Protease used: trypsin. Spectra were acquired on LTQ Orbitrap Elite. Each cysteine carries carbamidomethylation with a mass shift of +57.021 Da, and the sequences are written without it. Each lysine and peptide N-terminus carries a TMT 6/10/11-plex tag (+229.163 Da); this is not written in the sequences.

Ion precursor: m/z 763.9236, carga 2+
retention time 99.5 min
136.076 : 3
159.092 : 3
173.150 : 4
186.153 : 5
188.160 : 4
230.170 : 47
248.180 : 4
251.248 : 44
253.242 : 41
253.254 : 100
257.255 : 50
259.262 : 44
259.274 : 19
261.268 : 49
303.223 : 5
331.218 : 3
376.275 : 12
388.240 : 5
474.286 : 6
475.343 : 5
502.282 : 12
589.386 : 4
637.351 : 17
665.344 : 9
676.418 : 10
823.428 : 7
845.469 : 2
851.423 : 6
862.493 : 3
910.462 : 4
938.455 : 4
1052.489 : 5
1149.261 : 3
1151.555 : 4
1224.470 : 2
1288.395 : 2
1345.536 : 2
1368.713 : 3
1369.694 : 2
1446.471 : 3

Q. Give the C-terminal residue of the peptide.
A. The residue is lysine (K).

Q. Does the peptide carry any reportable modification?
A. The answer is no.

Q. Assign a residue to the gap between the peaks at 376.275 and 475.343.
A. The peaks are 99.068 apart, matching valine (V) with residue mass 99.068.

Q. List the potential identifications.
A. TGNYWSNVK - 0.99

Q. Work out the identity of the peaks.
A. 136.076 = Imm-Y, 159.092 = Imm-W, 230.170 = intact tag, 303.223 = a1, 331.218 = b1, 376.275 = y1, 388.240 = b2, 474.286 = a3, 475.343 = y2, 502.282 = b3, 589.386 = y3, 637.351 = a4, 665.344 = b4, 676.418 = y4, 823.428 = a5, 845.469 = y5-NH3, 851.423 = b5, 862.493 = y5, 910.462 = a6, 938.455 = b6, 1052.489 = b7